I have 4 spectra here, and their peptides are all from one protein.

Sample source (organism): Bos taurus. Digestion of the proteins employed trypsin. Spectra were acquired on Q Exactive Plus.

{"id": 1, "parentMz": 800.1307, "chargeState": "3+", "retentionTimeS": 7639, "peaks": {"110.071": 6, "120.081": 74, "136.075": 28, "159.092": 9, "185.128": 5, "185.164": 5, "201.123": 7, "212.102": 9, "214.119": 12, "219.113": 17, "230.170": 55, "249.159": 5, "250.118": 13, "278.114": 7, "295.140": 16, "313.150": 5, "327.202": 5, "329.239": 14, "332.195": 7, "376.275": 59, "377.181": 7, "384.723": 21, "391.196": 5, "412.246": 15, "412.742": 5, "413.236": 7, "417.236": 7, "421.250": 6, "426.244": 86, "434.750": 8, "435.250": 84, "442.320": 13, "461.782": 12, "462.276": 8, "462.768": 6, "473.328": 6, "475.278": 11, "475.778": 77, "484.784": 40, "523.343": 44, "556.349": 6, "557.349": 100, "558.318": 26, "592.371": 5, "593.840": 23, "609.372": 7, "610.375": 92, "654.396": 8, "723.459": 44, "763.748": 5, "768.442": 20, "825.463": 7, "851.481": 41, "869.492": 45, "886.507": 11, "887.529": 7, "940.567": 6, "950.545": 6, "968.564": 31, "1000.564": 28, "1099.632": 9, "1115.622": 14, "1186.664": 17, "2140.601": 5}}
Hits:
- [TMT6plex]-VLDPNTVFALVNYISFK[TMT6plex]	99%
Peaks accounted for: 376.275 is y1, 523.343 is y2, 610.375 is y3, 723.459 is y4, 1000.564 is y6, 1099.632 is y7, 329.239 is b1, 442.320 is b2, 557.349 is b3, 654.396 is b4, 768.442 is b5, 869.492 is b6, 968.564 is b7, 1115.622 is b8, 1186.664 is b9, 435.250 is y5-NH3++, 851.481 is b6-H2O, 950.545 is b7-H2O, 940.567 is a7, 185.128 is int(AL), 201.123 is int(TV), 212.102 is int(PN), 214.119 is int(VN), 219.113 is int(FA), 250.118 is int(NY-CO), 278.114 is int(NY), 295.140 is int(PNT-H2O), 313.150 is int(PNT), 327.202 is int(LVN), 332.195 is int(FAL), 377.181 is int(VNY), 391.196 is int(NYI), 120.081 is F immonium, 136.075 is Y immonium, 230.170 is cleaved tag

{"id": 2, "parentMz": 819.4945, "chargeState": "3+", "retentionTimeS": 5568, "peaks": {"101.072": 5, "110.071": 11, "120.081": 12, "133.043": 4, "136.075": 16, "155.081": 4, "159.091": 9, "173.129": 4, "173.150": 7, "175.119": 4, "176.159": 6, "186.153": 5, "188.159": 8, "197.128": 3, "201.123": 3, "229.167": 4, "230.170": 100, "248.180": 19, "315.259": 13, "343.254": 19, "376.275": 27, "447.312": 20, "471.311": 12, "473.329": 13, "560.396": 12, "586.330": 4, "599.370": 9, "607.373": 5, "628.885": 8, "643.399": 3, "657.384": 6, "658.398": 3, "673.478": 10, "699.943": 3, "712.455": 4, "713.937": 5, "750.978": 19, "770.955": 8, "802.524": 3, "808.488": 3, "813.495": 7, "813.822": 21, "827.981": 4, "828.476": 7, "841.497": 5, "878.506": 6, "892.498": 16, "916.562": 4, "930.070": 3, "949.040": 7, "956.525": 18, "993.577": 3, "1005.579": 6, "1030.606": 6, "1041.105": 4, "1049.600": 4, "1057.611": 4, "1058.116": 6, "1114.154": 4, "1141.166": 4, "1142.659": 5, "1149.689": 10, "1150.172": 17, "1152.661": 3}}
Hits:
- [TMT6plex]-LQQLEDK[TMT6plex]LNNELLAK[TMT6plex]	99%
Peaks accounted for: 376.275 is y1, 447.312 is y2, 560.396 is y3, 673.478 is y4, 802.524 is y5, 916.562 is y6, 1030.606 is y7, 750.978 is y9++, 808.488 is y10++, 993.577 is y13++, 1057.611 is y14++, 343.254 is b1, 471.311 is b2, 599.370 is b3, 712.455 is b4, 841.497 is b5, 956.525 is b6, 713.937 is b8++, 770.955 is b9++, 827.981 is b10++, 892.498 is b11++, 949.040 is b12++, 1005.579 is b13++, 1041.105 is b14++, 315.259 is a1, 813.495 is precursor-H2O+++, 813.822 is precursor-NH3+++, 101.072 is Q immonium, 230.170 is cleaved tag, 828.476 is b10++ 13C, 1058.116 is y14++ 13C

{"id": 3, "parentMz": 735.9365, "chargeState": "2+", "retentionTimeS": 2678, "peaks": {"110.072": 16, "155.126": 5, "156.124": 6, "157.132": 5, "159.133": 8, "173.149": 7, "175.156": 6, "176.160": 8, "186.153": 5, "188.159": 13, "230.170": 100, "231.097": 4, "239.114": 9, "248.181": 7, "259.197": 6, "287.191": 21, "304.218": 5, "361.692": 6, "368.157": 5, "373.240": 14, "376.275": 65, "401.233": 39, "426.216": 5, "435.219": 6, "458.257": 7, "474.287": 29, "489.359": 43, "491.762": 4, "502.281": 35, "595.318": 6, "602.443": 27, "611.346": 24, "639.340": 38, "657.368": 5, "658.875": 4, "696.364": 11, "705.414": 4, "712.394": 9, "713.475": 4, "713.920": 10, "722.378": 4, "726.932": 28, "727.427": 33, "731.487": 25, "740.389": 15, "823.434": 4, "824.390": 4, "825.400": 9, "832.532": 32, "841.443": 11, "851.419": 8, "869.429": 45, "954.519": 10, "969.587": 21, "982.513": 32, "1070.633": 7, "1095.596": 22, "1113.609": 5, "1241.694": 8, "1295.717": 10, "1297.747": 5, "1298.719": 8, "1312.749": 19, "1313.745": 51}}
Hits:
- [TMT6plex]-GNTHTEILK[TMT6plex]	99%
Peaks accounted for: 376.275 is y1, 489.359 is y2, 602.443 is y3, 731.487 is y4, 832.532 is y5, 969.587 is y6, 1070.633 is y7, 287.191 is b1, 401.233 is b2, 502.281 is b3, 639.340 is b4, 740.389 is b5, 869.429 is b6, 435.219 is b6++, 982.513 is b7, 491.762 is b7++, 1095.596 is b8, 713.475 is y4-H2O, 722.378 is b5-H2O, 361.692 is b5-H2O++, 851.419 is b6-H2O, 426.216 is b6-H2O++, 259.197 is a1, 373.240 is a2, 474.287 is a3, 611.346 is a4, 712.394 is a5, 954.519 is a7, 726.932 is precursor-H2O++, 727.427 is precursor-NH3++, 231.097 is int(TE), 239.114 is int(TH), 368.157 is int(HTE), 110.072 is H immonium, 230.170 is cleaved tag

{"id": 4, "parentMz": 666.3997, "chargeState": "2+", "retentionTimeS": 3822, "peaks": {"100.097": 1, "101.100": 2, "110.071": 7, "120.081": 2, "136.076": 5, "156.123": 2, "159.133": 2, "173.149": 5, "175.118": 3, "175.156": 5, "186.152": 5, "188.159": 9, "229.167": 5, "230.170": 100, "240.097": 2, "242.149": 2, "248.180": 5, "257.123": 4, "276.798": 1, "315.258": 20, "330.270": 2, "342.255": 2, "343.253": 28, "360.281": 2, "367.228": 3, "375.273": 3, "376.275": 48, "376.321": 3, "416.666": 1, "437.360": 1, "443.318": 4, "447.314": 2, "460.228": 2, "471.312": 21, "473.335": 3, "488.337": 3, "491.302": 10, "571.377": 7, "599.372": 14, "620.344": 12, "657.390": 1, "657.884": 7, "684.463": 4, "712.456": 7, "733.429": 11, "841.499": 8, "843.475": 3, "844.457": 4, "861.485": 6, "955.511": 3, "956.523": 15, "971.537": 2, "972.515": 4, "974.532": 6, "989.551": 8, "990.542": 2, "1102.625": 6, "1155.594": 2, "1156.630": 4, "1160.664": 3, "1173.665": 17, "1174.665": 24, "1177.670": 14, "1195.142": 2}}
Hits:
- [TMT6plex]-LQQLEDK[TMT6plex]	99%
Peaks accounted for: 376.275 is y1, 491.302 is y2, 620.344 is y3, 733.429 is y4, 861.485 is y5, 989.551 is y6, 343.253 is b1, 471.312 is b2, 599.372 is b3, 712.456 is b4, 841.499 is b5, 956.523 is b6, 843.475 is y5-H2O, 844.457 is y5-NH3, 971.537 is y6-H2O, 972.515 is y6-NH3, 315.258 is a1, 443.318 is a2, 571.377 is a3, 684.463 is a4, 657.390 is precursor-H2O++, 657.884 is precursor-NH3++, 242.149 is int(QL), 257.123 is int(QQ), 230.170 is cleaved tag

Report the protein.
Alpha-1-antiproteinase (SERPINA1, P34955).

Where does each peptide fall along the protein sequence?
GNTHTEILK (92-100), VLDPNTVFALVNYISFK (197-213), LQQLEDK (282-288), LQQLEDKLNNELLAK (282-296).

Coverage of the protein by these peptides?
The coverage comes to 41 of 416 residues, or 10%.